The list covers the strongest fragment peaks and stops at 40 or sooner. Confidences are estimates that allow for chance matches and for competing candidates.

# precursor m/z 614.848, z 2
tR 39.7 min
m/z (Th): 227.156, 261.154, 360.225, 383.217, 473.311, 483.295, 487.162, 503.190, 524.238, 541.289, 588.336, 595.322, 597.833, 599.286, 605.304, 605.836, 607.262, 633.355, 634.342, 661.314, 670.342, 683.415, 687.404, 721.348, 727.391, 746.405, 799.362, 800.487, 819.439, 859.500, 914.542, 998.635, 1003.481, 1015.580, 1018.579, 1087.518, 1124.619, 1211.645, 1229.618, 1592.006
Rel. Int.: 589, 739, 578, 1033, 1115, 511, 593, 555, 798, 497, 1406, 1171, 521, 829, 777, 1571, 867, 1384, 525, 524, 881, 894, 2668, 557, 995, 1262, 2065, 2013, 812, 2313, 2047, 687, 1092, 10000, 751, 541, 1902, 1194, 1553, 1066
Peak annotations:
m/z 261.154: y_2
m/z 360.225: y_3
m/z 473.311: y_4
m/z 588.336: y_5
m/z 687.404: y_6
m/z 800.487: y_7
m/z 914.542: y_8
m/z 1015.580: y_9
Peptide candidates:
1) NVTNLVDLVNK, probability 0.99
Mods: none; Formula: C53H93N15O18; Monoisotopic mass: 1227.6823 Da; Intensity explained: 40%; Bond coverage: 8 of 10; Neutral mass: 1227.681 Da; Termini: one end was not made by the enzyme; Residues whose order the peaks leave open: N1-V2, N10-K11

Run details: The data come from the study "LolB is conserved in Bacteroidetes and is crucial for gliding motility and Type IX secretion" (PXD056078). Source species: Flavobacterium johnsoniae. The protease used was trypsin. Which instrument? timsTOF Pro.